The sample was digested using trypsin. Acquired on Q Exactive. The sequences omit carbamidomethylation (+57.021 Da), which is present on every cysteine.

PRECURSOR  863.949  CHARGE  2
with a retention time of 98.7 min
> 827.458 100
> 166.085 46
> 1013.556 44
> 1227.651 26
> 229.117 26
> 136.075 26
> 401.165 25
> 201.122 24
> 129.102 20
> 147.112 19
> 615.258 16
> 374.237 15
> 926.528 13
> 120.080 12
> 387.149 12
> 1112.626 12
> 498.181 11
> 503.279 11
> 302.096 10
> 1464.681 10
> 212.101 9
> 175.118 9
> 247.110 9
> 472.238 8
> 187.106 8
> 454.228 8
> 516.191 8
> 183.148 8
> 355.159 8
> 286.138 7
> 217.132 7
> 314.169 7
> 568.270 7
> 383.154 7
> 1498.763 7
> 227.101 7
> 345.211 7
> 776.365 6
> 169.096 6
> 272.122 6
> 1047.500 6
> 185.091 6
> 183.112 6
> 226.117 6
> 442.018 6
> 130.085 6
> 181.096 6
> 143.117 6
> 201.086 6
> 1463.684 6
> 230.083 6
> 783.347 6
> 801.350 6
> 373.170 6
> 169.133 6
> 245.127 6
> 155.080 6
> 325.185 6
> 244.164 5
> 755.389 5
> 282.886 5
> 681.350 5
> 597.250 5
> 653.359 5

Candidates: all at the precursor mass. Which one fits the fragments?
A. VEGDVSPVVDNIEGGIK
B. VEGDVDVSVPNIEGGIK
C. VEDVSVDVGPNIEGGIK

Best fit: B
The matched b and y ions number 8 for A, 13 for B and 6 for C.

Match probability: 0.99
Peaks accounted for:
129.102,y1-H2O
130.085,y1-NH3
147.112,y1
169.096,internal VS-H2O
187.106,internal VS
201.122,a2
212.101,internal PN
229.117,b2
272.122,internal GDV
286.138,b3
302.096,internal EGD
314.169,internal VDV
325.185,internal PNI
373.170,a4
374.237,y4
383.154,b4-H2O
387.149,internal GDVD
401.165,b4
454.228,internal PNIE
503.279,y5
568.270,internal PNIEGG
597.250,b6-H2O
615.258,b6
783.347,b8-H2O
827.458,y8
926.528,y9
1013.556,y10
1112.626,y11
1227.651,y12
1498.763,y15